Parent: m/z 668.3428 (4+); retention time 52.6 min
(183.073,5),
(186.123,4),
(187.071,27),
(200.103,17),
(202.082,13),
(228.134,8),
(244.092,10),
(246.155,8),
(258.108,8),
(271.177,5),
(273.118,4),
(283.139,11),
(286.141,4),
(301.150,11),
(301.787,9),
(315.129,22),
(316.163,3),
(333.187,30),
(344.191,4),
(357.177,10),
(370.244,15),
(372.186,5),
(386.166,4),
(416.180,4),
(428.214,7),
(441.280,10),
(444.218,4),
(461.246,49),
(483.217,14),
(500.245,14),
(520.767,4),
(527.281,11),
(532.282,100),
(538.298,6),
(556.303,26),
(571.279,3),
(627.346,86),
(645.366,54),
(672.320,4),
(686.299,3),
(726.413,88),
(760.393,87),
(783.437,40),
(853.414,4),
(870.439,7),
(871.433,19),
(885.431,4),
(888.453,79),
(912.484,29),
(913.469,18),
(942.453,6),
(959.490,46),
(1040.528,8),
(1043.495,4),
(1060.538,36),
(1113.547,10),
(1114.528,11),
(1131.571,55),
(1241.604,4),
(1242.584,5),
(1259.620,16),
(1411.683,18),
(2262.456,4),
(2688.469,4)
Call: KAAVADAVGEQASNVQATAQDLAQSAR
Reliability: near certain, 99%
Mods: none
Calculated mass: 2669.3369 Da
Matched intensity: 88%
Bonds covered: 20 of 26
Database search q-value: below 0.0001
Source protein: MSP domain-containing protein (SMACR_05523, A0A8S9A087)
Protein positions: 227-253
Measured neutral mass: 2669.342 Da
Matched peaks: y2 = 246.155; y3 = 333.187; y4 = 461.246; y5 = 532.282; y6 = 645.366; y7 = 760.393; y8 = 888.453; y9 = 959.490; y10 = 1060.538; y11 = 1131.571; y12 = 1259.620; b3 = 271.177; b4 = 370.244; b5 = 441.280; b6 = 556.303; b7 = 627.346; b8 = 726.413; b9 = 783.437; b10 = 912.484; b11 = 1040.528; b11 2+ = 520.767; y3-NH3 = 316.163; y4-NH3 = 444.218; y7-NH3 2+ = 372.186; y8-H2O = 870.439; y8-NH3 = 871.433; y9-NH3 = 942.453; b6-H2O = 538.298; internal AD = 187.071; internal QA = 200.103; internal SN = 202.082; internal VQ = 228.134; internal QD = 244.092; internal EQ = 258.108; internal ASN = 273.118; internal SNV-H2O = 283.139; internal VAD = 286.141; internal SNV = 301.150; internal GEQ = 315.129; internal QDL = 357.177; internal GEQA = 386.166; internal EQAS = 416.180; internal AQDL = 428.214

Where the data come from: The sample was taken from Sordaria macrospora. The sample: strain: R19027 (wild type); genotype: wild type; genome: PRJNA391581; material: mycelium; time: 7 days; medium: BMM liquid medium; method: trypsin digestion, pH 8. Protease: trypsin.